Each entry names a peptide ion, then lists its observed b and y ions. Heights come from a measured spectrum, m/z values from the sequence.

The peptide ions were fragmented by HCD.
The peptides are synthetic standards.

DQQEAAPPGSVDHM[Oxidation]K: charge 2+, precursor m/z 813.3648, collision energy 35
[147.113 24][y1] [244.093 435][b2] [294.148 71][y2]
[372.151 247][b3] [431.207 188][y3] [443.708 24][y8^2]
[492.234 129][y9^2] [501.194 247][b4] [546.234 71][y4]
[572.231 141][b5] [643.268 82][b6] [645.302 35][y5]
[732.334 35][y6] [789.356 118][y7] [837.374 35][b8]
[886.409 188][y8] [983.461 999][y9] [1054.499 153][y10]
[1125.536 106][y11] [1254.578 35][y12]

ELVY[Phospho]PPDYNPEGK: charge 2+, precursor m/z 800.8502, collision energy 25
[204.134 20][y2] [243.134 150][b2] [342.202 100][b3]
[430.230 80][y4] [460.211 10][y8^2] [508.738 190][y9^2]
[544.273 30][y5] [585.232 170][b4] [630.253 110][y10^2]
[679.787 140][y11^2] [707.336 40][y6] [736.329 20][y12^2]
[822.363 20][y7] [919.416 90][y8] [1016.468 999][y9]
[1171.471 20][b9] [1259.498 190][y10] [1358.566 40][y11]

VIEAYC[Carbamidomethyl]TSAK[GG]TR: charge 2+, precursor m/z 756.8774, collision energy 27
[175.119 50][y1] [213.160 470][b2] [276.167 130][y2]
[342.202 310][b3] [413.239 290][b4] [469.230 80][y7^2]
[518.305 200][y3] [550.761 110][y8^2] [576.303 90][b5]
[586.280 80][y9^2] [589.342 130][y4] [650.801 260][y10^2]
[676.374 360][y5] [707.343 70][y11^2] [777.421 569][y6]
[937.452 999][y7] [1100.515 859][y8] [1171.552 420][y9]
[1300.595 559][y10]

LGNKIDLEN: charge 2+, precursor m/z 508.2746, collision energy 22
[133.061 859][y1] [171.113 90][b2] [262.103 110][y2]
[413.251 70][b4] [442.248 160][b8^2] [526.335 90][b5]
[603.298 60][y5] [641.362 90][b6] [731.393 40][y6]
[754.446 270][b7] [845.436 120][y7] [883.488 999][b8]
[902.458 190][y8]

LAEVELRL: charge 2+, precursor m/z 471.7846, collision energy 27
[132.102 729][y1] [185.128 999][b2] [265.668 60][y4^2]
[288.203 190][y2] [314.171 280][b3] [401.287 420][y3]
[530.330 599][y4] [629.398 420][y5] [758.441 569][y6]
[829.478 180][y7]

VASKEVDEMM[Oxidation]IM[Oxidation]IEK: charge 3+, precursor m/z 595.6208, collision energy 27
[147.113 330][y1] [171.113 440][b2] [258.145 100][b3]
[276.155 270][y2] [389.239 200][y3] [398.701 220][y6^2]
[429.714 110][b8^2] [464.221 320][y7^2] [495.234 80][b9^2]
[515.282 100][b5] [536.275 400][y4] [568.752 190][b10^2]
[614.351 90][b6] [649.359 879][y5] [729.378 250][b7]
[764.359 80][y12^2] [796.394 889][y6] [807.875 999][y13^2]
[843.393 909][y14^2] [858.420 879][b8] [927.435 270][y7]
[989.461 350][b9] [1136.496 90][b10]

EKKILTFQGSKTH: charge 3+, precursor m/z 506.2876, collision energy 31
[156.077 839][y1] [193.113 13][y3^2] [257.124 253][y2]
[265.140 120][y5^2] [329.169 173][y6^2] [357.231 27][b6^2]
[386.240 27][b3] [402.704 213][y7^2] [430.766 80][b7^2]
[453.227 186][y8^2] [472.251 107][y4] [499.324 53][b4]
[509.769 186][y9^2] [529.273 999][y5] [566.822 93][b10^2]
[612.408 40][b5] [630.359 333][y11^2] [630.869 226][b11^2]
[657.331 240][y6] [681.393 67][b12^2] [694.406 27][y12^2]
[713.456 67][b6] [804.400 146][y7] [860.524 40][b7]
[905.448 80][y8] [1018.532 40][y9]

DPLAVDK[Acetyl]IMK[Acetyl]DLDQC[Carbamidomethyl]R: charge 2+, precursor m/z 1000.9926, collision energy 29
[175.119 60][y1] [213.087 210][b2] [326.171 669][b3]
[335.150 90][y2] [397.208 999][b4] [463.208 400][y3]
[496.277 350][b5] [578.235 200][y4] [611.304 100][b6]
[691.319 280][y5] [781.409 410][b7] [806.346 500][y6]
[894.493 260][b8] [976.452 430][y7] [1107.492 829][y8]
[1220.576 470][y9] [1390.682 200][y10] [1505.709 420][y11]
[1604.777 270][y12] [1675.814 50][y13]

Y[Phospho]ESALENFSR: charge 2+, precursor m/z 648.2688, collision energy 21
[175.119 70][y1] [262.151 180][y2] [373.080 819][b2]
[383.198 20][y6^2] [409.219 140][y3] [460.112 180][b3]
[462.233 70][y8^2] [523.262 410][y4] [526.754 30][y9^2]
[531.149 190][b4] [644.233 330][b5] [652.305 799][y5]
[765.389 589][y6] [773.275 170][b6] [836.426 330][y7]
[887.318 50][b7] [923.458 999][y8] [1034.387 100][b8]
[1052.501 10][y9] [1121.419 10][b9]

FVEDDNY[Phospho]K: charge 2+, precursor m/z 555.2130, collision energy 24
[147.113 30][y1] [247.144 410][b2] [376.187 50][b3]
[390.142 20][y2] [432.145 30][y6^2] [481.679 70][y7^2]
[491.214 20][b4] [504.185 40][y3] [619.212 70][y4]
[734.239 240][y5] [863.282 999][y6] [962.350 130][y7]